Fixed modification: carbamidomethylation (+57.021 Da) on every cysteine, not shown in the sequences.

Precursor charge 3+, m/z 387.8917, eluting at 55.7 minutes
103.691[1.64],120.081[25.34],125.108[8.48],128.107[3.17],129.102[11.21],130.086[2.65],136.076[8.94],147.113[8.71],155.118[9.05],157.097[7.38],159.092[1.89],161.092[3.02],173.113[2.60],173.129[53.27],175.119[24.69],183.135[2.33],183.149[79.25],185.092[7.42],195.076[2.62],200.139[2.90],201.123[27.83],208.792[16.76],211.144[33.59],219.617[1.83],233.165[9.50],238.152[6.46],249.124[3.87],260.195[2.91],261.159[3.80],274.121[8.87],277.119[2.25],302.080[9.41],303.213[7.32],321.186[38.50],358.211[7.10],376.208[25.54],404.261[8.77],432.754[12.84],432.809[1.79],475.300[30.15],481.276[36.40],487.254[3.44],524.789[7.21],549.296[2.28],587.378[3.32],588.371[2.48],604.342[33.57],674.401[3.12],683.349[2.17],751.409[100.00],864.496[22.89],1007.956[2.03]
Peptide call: LSPIFEATKR
Match confidence: confident
Monoisotopic mass: 1160.6554 Da | Precursor mass error: -1.8 ppm | Matched intensity: 83% | Bonds covered: 9 of 9 | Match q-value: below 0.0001 | Source protein: Probable phosphoketolase (BSQ49_05445, A0A3Q8CC37) | Location: 428-437 | Organism: Liquorilactobacillus hordei | Precursor neutral mass: 1160.653 Da | Residues the ladder does not order: none
Peak assignments: {"imm F": 120.081, "int. SP-CO": 157.097, "a2": 173.129, "y1": 175.119, "int. PI-CO": 183.149, "int. SP": 185.092, "b2": 201.123, "int. PI": 211.144, "int. IF-CO": 233.165, "y4 2+": 238.152, "int. FE-CO": 249.124, "int. IF": 261.159, "int. FE": 277.119, "y2": 303.213, "y8 3+": 321.186, "int. PIF": 358.211, "y6 2+": 376.208, "y3": 404.261, "y7 2+": 432.754, "y4": 475.300, "y8 2+": 481.276, "int. PIFE": 487.254, "y9 2+": 524.789, "y5": 604.342, "y6": 751.409, "y7": 864.496}

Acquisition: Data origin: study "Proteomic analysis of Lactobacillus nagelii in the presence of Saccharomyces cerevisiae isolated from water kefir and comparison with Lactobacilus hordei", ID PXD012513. Sample details: organism: Liquorilactobacillus hordei; strain: TMW 1.1822; material: whole culture cells; treatment: none (single culture); time: 10 hour; medium: water kefir medium. Enzymatic digestion was performed using trypsin. Instrument: Q Exactive HF; fragmentation: HCD.